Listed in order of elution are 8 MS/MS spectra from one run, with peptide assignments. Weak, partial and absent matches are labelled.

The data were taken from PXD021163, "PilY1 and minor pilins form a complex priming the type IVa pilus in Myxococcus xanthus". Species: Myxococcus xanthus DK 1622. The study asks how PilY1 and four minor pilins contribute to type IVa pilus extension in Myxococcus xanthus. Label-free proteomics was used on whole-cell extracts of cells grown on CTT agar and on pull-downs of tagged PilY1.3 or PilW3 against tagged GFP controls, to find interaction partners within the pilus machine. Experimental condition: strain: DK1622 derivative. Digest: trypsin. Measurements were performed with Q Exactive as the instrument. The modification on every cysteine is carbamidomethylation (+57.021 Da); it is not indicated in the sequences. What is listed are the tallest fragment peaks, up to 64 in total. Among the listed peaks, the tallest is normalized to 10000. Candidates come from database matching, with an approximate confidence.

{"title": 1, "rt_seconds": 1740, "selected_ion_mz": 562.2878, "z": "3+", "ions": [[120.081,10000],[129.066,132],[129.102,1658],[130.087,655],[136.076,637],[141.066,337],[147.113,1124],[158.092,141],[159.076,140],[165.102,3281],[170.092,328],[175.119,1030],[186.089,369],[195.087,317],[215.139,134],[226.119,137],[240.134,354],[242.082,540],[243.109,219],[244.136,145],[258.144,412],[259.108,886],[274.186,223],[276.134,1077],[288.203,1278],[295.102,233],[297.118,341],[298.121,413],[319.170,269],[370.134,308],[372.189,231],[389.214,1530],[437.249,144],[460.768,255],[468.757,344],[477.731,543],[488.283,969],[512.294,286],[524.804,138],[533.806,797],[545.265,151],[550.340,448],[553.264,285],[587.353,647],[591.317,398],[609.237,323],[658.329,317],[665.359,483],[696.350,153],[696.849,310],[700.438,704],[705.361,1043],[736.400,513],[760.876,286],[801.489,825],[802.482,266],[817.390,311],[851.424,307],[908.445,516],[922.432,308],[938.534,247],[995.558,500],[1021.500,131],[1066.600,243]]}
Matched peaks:
120.08	Imm-F
129.07	internal AG
129.10	y1-H2O
130.09	y1-NH3
147.11	y1
195.09	internal GH
215.14	internal TL
243.11	internal QGG
258.14	y2-NH3
259.11	b2-NH3
276.13	b2
372.19	y4-NH3
389.21	y4
460.77	y9-H2O(2+)
488.28	y5
524.80	y11-H2O(2+)
533.81	y11(2+)
587.35	y6
591.32	y12(2+)
696.35	y15-H2O(2+)
700.44	y7
705.36	y15(2+)
760.88	b16-H2O(2+)
801.49	y8
938.53	y9
995.56	y10
1066.60	y11
Assignment: FQGGNN[Deamidated]AGHTLVVGGQK 85%; else FQGGN[Deamidated]NAGHTLVVGGQK 10%

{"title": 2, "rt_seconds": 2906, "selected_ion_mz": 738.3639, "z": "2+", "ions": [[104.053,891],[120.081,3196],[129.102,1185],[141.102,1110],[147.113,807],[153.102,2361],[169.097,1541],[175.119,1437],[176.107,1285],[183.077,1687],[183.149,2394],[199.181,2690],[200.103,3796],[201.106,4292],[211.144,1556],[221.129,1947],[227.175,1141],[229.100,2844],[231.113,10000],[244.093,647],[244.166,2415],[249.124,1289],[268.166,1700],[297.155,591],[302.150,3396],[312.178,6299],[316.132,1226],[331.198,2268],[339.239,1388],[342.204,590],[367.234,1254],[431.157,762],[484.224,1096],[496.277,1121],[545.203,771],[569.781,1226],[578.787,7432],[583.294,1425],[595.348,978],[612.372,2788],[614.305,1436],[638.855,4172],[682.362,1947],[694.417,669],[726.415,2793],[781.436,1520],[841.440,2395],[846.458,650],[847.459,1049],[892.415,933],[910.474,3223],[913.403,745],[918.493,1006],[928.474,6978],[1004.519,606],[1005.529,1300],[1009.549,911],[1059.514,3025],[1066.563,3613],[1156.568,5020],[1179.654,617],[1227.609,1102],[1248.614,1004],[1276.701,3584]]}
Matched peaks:
104.05	Imm-M
120.08	Imm-F
129.10	y1-H2O
141.10	internal AP-CO
147.11	y1
169.10	internal AP
201.11	internal PM-CO
221.13	a2
229.10	internal PM
231.11	b2-H2O
244.17	y2
249.12	b2
302.15	b3-H2O
316.13	internal PMS
331.20	y3
431.16	internal PMSN[Deamidated]
545.20	internal PMSN[Deamidated]N
569.78	y11-H2O(2+)
578.79	y11(2+)
595.35	y6-NH3
612.37	y6
614.31	y12(2+)
726.42	y7
841.44	y8
928.47	y9
1059.51	y10
1156.57	y11
1227.61	y12
Assignment: FTAPMSN[Deamidated]NPALSPK 95%

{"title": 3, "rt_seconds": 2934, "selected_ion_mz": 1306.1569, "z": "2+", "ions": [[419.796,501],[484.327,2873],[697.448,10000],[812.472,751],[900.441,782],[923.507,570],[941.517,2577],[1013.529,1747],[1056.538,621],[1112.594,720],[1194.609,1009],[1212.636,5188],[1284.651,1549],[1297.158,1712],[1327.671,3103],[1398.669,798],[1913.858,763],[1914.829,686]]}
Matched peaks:
484.33	y4
697.45	y6
812.47	y7
923.51	y8-H2O
941.52	y8
1056.54	y9
1194.61	y11-H2O
1212.64	y11
1284.65	b13
1297.16	prec-H2O(2+)
1327.67	y12
1914.83	b19
Assignment: IEEGATATQIVGNDGVDEN[Deamidated]GRPIVR 90%

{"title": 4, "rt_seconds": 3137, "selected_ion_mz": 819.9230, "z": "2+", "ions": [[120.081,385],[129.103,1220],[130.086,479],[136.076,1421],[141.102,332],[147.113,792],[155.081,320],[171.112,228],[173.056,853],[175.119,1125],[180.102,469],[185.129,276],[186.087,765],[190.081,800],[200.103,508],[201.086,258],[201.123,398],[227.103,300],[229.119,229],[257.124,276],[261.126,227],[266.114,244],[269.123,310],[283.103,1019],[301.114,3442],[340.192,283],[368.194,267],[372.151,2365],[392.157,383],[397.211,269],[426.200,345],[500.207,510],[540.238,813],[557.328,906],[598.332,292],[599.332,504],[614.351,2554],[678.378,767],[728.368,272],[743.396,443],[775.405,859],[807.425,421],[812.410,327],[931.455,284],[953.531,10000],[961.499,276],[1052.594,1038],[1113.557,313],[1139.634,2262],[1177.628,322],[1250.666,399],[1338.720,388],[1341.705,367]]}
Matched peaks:
129.10	y1-H2O
130.09	y1-NH3
147.11	y1
155.08	internal GP
173.06	b2
185.13	internal LA
186.09	internal GQ
200.10	internal QA
201.09	internal AE
257.12	internal GQA
283.10	b3-H2O
301.11	b3
372.15	b4
397.21	internal PLEG
500.21	b5
557.33	y5
614.35	y6
743.40	y7
953.53	y9
1052.59	y10
1139.63	y11
1250.67	y12-NH3
1338.72	y13
Assignment: N[Deamidated]GQAQSVPLEGPLAEK 98%

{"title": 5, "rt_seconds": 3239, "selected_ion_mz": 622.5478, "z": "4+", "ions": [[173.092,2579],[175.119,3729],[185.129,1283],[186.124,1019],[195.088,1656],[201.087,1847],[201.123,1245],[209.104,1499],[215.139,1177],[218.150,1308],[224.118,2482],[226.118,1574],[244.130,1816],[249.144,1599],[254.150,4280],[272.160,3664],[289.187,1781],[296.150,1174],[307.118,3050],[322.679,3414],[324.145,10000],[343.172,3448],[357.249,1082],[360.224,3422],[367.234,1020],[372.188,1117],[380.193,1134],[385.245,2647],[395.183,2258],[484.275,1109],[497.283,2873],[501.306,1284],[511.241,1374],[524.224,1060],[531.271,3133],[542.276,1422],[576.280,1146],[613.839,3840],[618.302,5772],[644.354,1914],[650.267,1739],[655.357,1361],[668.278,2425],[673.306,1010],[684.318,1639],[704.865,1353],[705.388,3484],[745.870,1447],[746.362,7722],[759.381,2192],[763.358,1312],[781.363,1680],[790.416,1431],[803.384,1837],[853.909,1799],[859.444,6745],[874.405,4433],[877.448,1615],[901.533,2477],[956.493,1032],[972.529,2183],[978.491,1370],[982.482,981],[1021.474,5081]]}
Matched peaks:
173.09	internal AE-CO
201.09	internal AE
201.12	y2-NH3
209.10	internal HA
215.14	internal LT
218.15	y2
244.13	internal N[Deamidated]K
249.14	y5(2+)
272.16	y3-NH3
289.19	y3
296.15	a2
322.68	y6(2+)
324.15	b2
360.22	y4
372.19	internal N[Deamidated]KQ
380.19	y7(2+)
395.18	b3
497.28	y5
511.24	y9(2+)
524.22	b4
644.35	y6
650.27	b6-H2O
668.28	b6
673.31	y12-NH3(2+)
684.32	b12(2+)
745.87	y13(2+)
759.38	y7
763.36	b7-H2O
781.36	b7
803.38	y14(2+)
853.91	y15(2+)
874.41	y8
982.48	y18(2+)
1021.47	y9
Assignment: WHAEGSLTN[Deamidated]KQNVFDDFHAAAK 65%; else WHAEGSLTNKQN[Deamidated]VFDDFHAAAK 30%

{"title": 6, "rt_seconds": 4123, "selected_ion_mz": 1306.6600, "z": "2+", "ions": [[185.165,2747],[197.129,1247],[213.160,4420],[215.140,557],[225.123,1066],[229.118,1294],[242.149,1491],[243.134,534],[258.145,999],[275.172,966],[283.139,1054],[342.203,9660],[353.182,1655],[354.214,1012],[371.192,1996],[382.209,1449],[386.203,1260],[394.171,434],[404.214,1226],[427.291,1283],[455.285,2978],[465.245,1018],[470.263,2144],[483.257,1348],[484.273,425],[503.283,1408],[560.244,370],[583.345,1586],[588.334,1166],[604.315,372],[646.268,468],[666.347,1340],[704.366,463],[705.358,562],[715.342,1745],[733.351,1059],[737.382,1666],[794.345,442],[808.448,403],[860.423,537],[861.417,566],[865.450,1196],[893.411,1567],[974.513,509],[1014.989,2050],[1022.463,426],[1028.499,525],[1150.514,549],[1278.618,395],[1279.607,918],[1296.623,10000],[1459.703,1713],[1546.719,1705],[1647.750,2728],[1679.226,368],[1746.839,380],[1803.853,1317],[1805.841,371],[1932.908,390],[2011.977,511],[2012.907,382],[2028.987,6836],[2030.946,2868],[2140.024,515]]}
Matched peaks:
185.17	a2
213.16	b2
215.14	internal EI-CO
225.12	internal EI-H2O
229.12	internal VE
242.15	internal IQ
243.13	internal EI
258.15	y2-NH3
275.17	y2
283.14	internal QPG
342.20	b3
353.18	internal EIQ-H2O
371.19	internal EIQ
382.21	internal PGAGV
386.20	y3-H2O
404.21	y3
427.29	a4
455.29	b4
470.26	internal VEIQ
483.26	internal PGAGVT
503.28	y4
560.24	internal PGNYQ
583.35	b5
666.35	y5
737.38	y6
808.45	b8
865.45	y7
1014.99	y19(2+)
1028.50	y8
1278.62	y11-H2O
1279.61	y11-NH3
1296.62	y11
1546.72	y13
1647.75	y14
1803.85	y16
2028.99	y19
Assignment: IVEIQPGAGVTSYPGNYQAYVEQK with an M+1 precursor 99%

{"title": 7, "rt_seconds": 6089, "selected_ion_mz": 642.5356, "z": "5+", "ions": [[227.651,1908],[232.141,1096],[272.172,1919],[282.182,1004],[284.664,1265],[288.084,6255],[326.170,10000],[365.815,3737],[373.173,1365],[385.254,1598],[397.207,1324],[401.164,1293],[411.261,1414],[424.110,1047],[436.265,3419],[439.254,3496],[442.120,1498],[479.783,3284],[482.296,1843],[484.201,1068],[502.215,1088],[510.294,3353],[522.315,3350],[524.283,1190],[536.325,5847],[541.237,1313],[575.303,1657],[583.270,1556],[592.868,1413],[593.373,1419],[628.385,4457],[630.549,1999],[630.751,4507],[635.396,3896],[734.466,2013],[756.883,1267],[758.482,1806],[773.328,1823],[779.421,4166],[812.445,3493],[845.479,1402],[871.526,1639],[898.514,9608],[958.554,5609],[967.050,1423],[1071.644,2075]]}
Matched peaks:
272.17	y2
288.08	b3
385.25	y3
401.16	internal DGDI
436.27	y7(2+)
442.12	b5-H2O
479.78	y8(2+)
522.32	y4
536.33	y9(2+)
592.87	y10(2+)
593.37	y10(2+) M+1
628.39	y11(2+)
635.40	y5
734.47	y6
773.33	b8
779.42	y21(3+)
812.45	y22(3+)
871.53	y7
898.51	y16(2+)
958.55	y8
967.05	y17(2+)
1071.64	y9
Assignment: GDDGDITVVSSTQHPSEVQAIISHVLHLPR with an M+1 precursor 98%

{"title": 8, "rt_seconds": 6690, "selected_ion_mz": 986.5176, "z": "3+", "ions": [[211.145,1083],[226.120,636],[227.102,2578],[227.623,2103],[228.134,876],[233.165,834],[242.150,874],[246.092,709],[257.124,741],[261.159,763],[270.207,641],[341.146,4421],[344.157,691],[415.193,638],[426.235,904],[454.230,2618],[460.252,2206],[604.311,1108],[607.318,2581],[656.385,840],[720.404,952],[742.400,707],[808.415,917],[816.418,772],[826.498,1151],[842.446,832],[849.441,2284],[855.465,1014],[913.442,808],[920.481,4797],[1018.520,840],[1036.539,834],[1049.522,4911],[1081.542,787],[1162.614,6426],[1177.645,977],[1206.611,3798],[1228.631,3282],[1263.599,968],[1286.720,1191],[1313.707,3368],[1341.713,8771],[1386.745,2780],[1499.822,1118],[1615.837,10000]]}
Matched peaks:
211.15	internal LP
227.10	internal PE
228.13	internal NI
233.17	internal LF-CO
242.15	internal GAL
261.16	internal LF
341.15	internal PEN
454.23	internal LPEN
460.25	y4
607.32	y5
656.39	b6
720.40	y6
808.42	y14(2+)
826.50	b8
849.44	y7
920.48	y8
1049.52	y9
1162.61	y10
1228.63	b12
1313.71	a13
1341.71	b13
1615.84	y14
Assignment: VRGPFVAVNCGALPENILEAELFGVER with an M+1 precursor 90%